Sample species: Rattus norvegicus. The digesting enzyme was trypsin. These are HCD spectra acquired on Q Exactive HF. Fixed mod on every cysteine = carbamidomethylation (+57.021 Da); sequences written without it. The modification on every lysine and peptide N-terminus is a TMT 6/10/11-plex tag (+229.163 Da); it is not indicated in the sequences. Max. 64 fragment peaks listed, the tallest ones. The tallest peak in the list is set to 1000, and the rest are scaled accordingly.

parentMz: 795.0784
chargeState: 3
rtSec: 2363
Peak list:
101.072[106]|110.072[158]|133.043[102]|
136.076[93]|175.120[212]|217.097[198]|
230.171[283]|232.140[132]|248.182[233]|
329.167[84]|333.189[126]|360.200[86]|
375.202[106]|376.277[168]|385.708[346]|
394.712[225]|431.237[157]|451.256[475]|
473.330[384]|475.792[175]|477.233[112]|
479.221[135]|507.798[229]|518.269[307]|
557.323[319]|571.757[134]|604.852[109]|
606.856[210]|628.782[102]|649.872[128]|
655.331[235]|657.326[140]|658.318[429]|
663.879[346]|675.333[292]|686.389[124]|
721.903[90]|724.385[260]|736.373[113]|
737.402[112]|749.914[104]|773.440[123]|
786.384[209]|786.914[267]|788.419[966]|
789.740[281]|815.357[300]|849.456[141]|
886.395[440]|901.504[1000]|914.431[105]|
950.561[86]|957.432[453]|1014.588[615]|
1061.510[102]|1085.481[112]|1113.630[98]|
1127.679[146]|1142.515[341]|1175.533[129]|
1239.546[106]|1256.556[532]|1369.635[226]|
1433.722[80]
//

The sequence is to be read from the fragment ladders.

Charge 3+ and m/z 795.0784 put the neutral mass of the precursor at 2382.213 Da.

y series read C-terminus first; origin at water plus a proton (19.018):
y1 175.120: +156.102 = R
y2 232.140: +57.020 = G
y3 360.200: +128.060 = Q
y4 431.237: +71.037 = A
y5 518.269: +87.032 = S
y6 655.331: +137.062 = H
y7 815.357: +160.026 = C(+57.02)
y8 886.395: +71.038 = A
y9 957.432: +71.037 = A
y10 1085.481: +128.049 = Q
y11 1142.515: +57.034 = G
y12 1256.556: +114.041 = N
y13 1369.635: +113.079 = L/I
Delta mass, final y ion to intact peptide (MH+): 1013.59 = a gap, not read here

b series, read from the N-terminus, starting from a proton (1.007):
b2 477.233: +476.226 = a gap that may be C(+57.02) + S, after taking off the terminal +229.16 (this step gives no order)
b4 675.333: +198.100 = a gap that may be P + T (this step gives no order)
b5 788.419: +113.086 = L/I
b6 901.504: +113.085 = L/I
b7 1014.588: +113.084 = L/I
b8 1127.679: +113.091 = L/I

From these steps alone: <476.226><198.100>LLLLNGQAACHSAQGR. Leu and Ile weigh the same, so both are written L.

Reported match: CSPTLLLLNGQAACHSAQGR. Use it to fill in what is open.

476.226: [TMT6plex]-C[Carbamidomethyl]S, 476.226 by calculation
198.100: PT, 198.100 by calculation
Its calculated mass is 2382.210 Da, and the precursor gives 2382.213.

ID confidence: 0.99
Explained peaks: 901.504 (b6), 788.419 (b5), 1014.588 (b7), 1256.556 (y12), 957.432 (y9), 886.395 (y8), 1142.515 (y11), 518.269 (y5), 815.357 (y7), 675.333 (b4), 230.171 (tag ion), 655.331 (y6), 1369.635 (y13), 175.120 (y1), 110.072 (imm. H), 431.237 (y4), 1127.679 (b8), 657.326 (b4-H2O), 479.221 (y9++), 571.757 (y11++), 232.140 (y2), 477.233 (b2), 1085.481 (y10), 101.072 (imm. Q), 133.043 (imm. C(cam)), 628.782 (y12++), 360.200 (y3)